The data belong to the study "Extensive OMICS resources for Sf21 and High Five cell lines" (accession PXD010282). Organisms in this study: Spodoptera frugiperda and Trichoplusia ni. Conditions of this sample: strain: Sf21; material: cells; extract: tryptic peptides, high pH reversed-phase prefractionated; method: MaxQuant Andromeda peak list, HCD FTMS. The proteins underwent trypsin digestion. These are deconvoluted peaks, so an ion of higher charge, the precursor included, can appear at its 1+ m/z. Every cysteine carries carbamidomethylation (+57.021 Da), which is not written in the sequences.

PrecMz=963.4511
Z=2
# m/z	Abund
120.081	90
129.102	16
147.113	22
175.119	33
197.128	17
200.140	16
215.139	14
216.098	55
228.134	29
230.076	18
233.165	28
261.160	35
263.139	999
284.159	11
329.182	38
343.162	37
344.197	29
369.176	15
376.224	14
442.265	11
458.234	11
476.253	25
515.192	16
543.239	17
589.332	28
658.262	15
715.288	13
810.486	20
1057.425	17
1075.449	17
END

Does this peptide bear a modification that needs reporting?
No, nothing to report.

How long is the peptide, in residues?
17 residues long.

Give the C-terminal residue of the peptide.
The residue is phenylalanine (F).

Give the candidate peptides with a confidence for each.
LNDAEDGCTVFITNIPF
Assignment confidence: almost certain
Lower-ranked matches: none

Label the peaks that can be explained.
immonium F: 120.081
int IT-H2O: 197.128
a2: 200.140
int IT: 215.139
int TN: 216.098
b2: 228.134
int ND: 230.076
int FI-CO: 233.165
int FI: 261.160
y2: 263.139
int ITN: 329.182
b3: 343.162
y3: 376.224
int ITNI: 442.265
int FITN: 476.253
b5: 543.239
b6: 658.262
b7: 715.288
b10-H2O: 1057.425
b10: 1075.449

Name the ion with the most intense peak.
m/z: 263.139 | Ion: y2 | Description: the last 2 residues (PF), charge 1+

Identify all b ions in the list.
b2, b3, b5, b6, b7 and b10.

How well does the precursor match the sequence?
The m/z calculates to 963.4511, so the error is 0.0 ppm.

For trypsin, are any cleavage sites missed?
Zero.